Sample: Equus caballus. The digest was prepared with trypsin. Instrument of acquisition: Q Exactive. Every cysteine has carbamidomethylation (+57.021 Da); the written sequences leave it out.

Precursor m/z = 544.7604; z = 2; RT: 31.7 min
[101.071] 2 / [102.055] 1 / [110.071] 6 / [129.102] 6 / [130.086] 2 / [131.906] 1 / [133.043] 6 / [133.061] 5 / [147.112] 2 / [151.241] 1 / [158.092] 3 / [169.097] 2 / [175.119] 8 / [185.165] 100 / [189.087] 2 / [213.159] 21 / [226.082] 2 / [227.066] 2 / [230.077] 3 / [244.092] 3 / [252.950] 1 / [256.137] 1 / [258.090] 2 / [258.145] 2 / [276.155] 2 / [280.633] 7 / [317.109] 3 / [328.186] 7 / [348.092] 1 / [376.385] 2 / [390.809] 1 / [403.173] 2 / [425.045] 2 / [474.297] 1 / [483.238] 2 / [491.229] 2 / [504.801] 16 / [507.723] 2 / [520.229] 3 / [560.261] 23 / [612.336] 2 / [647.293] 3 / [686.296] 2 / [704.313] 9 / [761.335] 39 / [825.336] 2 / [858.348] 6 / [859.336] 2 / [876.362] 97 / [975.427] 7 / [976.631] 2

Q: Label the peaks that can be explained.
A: y1 at 175.12, y5 at 560.26, y5^2 at 280.63, y6 at 647.29, y7 at 704.31, y8 at 761.34, y9 at 876.36, y10 at 975.43, b2 at 213.16, b3 at 328.19, y1-NH3 at 158.09, y7-H2O at 686.30, y9-H2O at 858.35, y9-NH3 at 859.34, a2 at 185.17, internal-DGG at 230.08, internal-PC at 258.09, internal-DGGS at 317.11, immonium C(cam) at 133.04

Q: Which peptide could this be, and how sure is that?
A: {"LVDGGSPCAGR": "99%"}

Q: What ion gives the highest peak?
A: The peak at m/z 185.165 comes from a2, that is, the first 2 residues (LV), charge 1+, minus CO.

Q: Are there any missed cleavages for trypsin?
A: None present.